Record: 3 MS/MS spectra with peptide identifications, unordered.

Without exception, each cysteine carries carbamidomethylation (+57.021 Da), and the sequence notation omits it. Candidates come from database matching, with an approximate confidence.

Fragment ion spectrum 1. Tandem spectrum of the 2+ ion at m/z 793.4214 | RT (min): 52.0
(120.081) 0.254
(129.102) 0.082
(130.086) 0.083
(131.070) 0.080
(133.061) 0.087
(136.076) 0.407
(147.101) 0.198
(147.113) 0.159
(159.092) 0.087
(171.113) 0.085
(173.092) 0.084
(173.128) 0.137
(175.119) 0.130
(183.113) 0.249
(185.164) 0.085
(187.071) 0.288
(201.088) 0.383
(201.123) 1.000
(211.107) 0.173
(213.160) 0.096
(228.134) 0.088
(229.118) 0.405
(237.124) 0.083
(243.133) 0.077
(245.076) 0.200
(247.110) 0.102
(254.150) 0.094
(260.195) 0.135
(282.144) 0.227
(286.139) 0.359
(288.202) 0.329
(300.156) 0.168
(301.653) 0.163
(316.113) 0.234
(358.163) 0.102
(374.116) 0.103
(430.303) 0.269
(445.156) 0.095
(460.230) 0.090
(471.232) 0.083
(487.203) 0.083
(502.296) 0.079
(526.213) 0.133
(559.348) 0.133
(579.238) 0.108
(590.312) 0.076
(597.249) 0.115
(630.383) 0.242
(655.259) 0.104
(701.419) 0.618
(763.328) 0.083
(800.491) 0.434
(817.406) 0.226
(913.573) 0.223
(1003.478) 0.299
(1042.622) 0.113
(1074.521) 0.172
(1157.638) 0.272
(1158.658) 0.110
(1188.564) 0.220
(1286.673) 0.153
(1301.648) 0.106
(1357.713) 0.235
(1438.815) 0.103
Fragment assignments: 129.102: y1-H2O, 130.086: y1-NH3, 147.113: y1, 171.113: int. VA, 173.092: int. AE-CO, 185.164: int. LV-CO, 187.071: int. EG, 201.088: int. AE, 201.123: a2, 211.107: b2-H2O, 213.160: int. LV, 229.118: b2, 243.133: int. EL, 245.076: int. ED, 260.195: y2, 282.144: b3-H2O, 300.156: b3, 316.113: int. AED, 358.163: int. DEL, 430.303: y4, 445.156: int. AEDE, 487.203: int. EDEL, 526.213: b5-H2O, 559.348: y5, 630.383: y6, 655.259: b6-H2O, 701.419: y7, 800.491: y8, 913.573: y9, 1042.622: y10, 1157.638: y11, 1286.673: y12, 1357.713: y13
First choice: EVAEDELVAAEGLLK
Match confidence: 99%

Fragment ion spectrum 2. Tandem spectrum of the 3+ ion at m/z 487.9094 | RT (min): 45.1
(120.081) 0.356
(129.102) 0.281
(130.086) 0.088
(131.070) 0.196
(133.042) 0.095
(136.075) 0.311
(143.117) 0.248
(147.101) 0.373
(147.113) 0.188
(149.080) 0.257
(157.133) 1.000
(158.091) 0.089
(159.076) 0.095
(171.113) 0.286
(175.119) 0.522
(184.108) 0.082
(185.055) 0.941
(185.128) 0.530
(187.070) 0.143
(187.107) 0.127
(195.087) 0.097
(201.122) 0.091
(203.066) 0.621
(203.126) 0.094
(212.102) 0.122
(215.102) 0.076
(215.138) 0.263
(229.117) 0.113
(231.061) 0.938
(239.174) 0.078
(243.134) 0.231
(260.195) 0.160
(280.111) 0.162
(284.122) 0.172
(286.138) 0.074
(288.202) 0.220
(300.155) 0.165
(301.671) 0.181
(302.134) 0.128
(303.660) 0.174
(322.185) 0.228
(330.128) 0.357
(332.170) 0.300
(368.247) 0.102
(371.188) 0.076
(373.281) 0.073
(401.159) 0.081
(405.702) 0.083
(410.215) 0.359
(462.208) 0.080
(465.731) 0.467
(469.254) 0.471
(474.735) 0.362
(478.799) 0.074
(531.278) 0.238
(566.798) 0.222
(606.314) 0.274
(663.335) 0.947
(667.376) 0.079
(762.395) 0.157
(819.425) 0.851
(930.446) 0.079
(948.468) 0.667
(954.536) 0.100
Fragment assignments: 120.081: F immonium, 143.117: int. VA-CO, 157.133: int. AL-CO, 158.091: y1-NH3, 159.076: int. EG-CO, 171.113: int. VA, 175.119: y1, 185.128: int. AL, 187.070: int. EG, 187.107: int. DV-CO, 195.087: int. GH, 203.066: a2, 215.102: int. DV, 215.138: int. LE-CO, 231.061: b2, 243.134: int. LE, 286.138: int. DVA, 300.155: int. LEG, 302.134: a3, 303.660: y4²⁺, 322.185: y2, 330.128: b3, 332.170: y5²⁺, 401.159: b4, 410.215: y7²⁺, 465.731: y8-H2O²⁺, 469.254: y3, 474.735: y8²⁺, 531.278: y9²⁺, 566.798: y10²⁺, 606.314: y4, 663.335: y5, 762.395: y6, 819.425: y7, 930.446: y8-H2O, 948.468: y8
First choice: DDVALEGVGHFFR
Match confidence: 99%

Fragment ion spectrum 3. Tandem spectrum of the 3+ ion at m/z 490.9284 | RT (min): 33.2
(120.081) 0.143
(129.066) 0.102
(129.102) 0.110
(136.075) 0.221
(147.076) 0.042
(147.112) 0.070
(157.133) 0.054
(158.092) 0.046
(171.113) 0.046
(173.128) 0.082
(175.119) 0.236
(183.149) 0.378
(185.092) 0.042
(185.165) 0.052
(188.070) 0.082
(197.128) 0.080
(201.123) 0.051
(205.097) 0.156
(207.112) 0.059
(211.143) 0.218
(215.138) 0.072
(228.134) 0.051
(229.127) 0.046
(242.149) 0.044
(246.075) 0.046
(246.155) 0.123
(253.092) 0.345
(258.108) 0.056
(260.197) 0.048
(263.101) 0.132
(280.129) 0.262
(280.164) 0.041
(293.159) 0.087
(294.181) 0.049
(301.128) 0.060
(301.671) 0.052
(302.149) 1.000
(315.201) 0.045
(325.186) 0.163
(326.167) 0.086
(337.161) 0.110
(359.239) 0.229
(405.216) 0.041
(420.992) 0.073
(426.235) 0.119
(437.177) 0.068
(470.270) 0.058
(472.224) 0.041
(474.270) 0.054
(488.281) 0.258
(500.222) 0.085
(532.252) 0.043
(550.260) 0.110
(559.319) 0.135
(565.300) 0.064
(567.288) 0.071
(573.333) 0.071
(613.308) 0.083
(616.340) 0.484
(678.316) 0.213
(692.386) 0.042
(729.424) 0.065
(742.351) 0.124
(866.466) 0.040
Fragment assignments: 136.075: Y immonium, 158.092: y1-NH3, 175.119: y1, 229.127: y2-NH3, 242.149: int. LGA, 246.155: y2, 258.108: int. GAE, 280.164: y5²⁺, 337.161: b3, 359.239: y3, 470.270: y4-H2O, 488.281: y4, 500.222: b4, 559.319: y5, 613.308: b5, 616.340: y6, 729.424: y7, 742.351: b6
First choice: AQHYLELGAEIAR
Match confidence: 99%

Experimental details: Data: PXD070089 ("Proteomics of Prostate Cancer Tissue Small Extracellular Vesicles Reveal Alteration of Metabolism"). Biological source: Mus musculus. sEVs isolated by ultracentrifugation with an iodixanol cushion; urea lysis, reduction and alkylation, acetone precipitation, trypsin digestion, C18 desalting; label-free LC-MS/MS on a Q Exactive HF. Recorded for this sample: material: prostate tissue small extracellular vesicles; extract: ultracentrifugation with iodixanol density cushion. Digested with trypsin. Acquired on Q Exactive HF with HCD.